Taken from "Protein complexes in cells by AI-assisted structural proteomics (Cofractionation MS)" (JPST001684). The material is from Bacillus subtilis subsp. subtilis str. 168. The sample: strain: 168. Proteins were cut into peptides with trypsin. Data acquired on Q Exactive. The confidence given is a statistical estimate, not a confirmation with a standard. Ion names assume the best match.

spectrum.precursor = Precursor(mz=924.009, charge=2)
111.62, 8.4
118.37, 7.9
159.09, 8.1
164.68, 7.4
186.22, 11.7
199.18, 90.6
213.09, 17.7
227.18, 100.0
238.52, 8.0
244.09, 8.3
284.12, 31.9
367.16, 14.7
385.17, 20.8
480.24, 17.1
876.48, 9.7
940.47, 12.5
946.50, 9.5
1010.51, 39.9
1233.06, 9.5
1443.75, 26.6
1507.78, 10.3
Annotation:
199.18	a_2
213.09	PD internal
227.18	b_2
284.12	PDA internal
385.17	PDAT internal
1010.51	y_8
1507.78	y_13
Peptide call: IILPDATIALNYM(ox)LNR
Confidence in the match: 60%